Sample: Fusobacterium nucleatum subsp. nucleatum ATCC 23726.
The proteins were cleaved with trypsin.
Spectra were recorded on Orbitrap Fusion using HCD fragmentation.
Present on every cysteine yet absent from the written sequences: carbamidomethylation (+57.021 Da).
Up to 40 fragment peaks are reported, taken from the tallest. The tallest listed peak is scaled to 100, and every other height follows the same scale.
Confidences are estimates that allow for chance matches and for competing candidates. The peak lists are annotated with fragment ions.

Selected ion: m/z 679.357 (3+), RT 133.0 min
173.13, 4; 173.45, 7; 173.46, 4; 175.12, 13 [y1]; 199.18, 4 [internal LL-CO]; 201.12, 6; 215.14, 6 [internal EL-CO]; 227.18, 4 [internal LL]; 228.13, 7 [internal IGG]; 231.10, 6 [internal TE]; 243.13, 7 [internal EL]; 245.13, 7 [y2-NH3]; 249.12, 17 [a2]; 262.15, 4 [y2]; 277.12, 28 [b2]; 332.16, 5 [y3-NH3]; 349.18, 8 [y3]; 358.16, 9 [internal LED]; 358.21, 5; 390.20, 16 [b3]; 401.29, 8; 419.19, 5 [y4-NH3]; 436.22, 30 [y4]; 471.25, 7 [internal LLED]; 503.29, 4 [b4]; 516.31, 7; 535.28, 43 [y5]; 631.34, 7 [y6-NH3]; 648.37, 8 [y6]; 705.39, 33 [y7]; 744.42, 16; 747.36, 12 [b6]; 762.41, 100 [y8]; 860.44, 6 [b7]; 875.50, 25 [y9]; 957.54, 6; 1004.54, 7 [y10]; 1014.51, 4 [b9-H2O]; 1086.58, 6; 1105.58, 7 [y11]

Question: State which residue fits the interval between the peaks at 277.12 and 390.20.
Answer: They sit 113.08 apart, and that matches leucine or isoleucine (L/I) (residue mass 113.08).

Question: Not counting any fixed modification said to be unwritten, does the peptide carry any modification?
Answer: The answer is no.

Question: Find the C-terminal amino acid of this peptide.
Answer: R, arginine.

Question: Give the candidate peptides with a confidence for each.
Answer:
1. FELLEDLATEIGGIVSSSR (prob. 99%)

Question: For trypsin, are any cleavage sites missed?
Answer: Count: 0.

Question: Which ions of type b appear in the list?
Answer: b2, b3, b4, b6 and b7.